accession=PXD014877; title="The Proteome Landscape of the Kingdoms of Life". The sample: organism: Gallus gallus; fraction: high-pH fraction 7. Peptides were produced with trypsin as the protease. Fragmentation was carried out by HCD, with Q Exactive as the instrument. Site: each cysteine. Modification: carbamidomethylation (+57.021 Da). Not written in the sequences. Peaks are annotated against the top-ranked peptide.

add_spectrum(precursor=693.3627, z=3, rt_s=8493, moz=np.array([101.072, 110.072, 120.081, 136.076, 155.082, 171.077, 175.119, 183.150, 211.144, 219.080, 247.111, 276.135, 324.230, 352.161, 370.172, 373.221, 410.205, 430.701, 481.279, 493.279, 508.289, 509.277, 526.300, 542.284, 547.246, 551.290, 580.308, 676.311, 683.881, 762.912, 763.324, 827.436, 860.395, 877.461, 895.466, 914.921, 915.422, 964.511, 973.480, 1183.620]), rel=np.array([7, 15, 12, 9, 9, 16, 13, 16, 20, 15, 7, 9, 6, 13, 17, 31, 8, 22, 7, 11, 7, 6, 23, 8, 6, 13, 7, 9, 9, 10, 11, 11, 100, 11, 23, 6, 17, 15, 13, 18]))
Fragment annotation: -
Suggested sequence: no reliable match
Observed mass: 2077.066 Da